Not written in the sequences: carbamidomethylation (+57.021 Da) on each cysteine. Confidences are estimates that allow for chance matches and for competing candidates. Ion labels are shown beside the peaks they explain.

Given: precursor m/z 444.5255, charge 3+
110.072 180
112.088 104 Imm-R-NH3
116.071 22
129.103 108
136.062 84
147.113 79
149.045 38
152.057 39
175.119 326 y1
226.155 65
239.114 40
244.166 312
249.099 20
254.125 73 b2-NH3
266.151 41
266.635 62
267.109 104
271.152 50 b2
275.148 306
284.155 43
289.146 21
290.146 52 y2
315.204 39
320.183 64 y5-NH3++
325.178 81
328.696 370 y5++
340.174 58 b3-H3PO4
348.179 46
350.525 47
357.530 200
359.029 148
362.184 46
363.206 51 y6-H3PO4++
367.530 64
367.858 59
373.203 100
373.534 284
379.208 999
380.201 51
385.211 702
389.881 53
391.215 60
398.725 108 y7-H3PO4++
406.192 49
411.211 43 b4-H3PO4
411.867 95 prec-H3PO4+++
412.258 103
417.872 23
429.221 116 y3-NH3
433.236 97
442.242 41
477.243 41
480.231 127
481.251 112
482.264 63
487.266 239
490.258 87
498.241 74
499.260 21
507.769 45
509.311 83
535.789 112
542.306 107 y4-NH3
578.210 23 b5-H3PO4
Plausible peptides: {"NRS(ph)AS(ph)PLRDR": "99%"}
Mods: phosphorylation on S3 and phosphorylation on S5 | Chemical formula: C46H84N20O22P2 | Mass error: +0.2 ppm | Bonds covered: 4 of 9 | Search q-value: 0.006 | Precursor neutral mass: 1330.555 Da

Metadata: Organism of origin: Neurospora crassa. Recorded for this sample: strain: FGSC 2489; genotype: wild type; medium: Vogel's salts, pre-grown on 2% sucrose; treatment: D-xylose; dose: 2 mM; time: 2 minute; extract: IMAC phosphopeptide enrichment. Digest: trypsin. MS used: Q Exactive.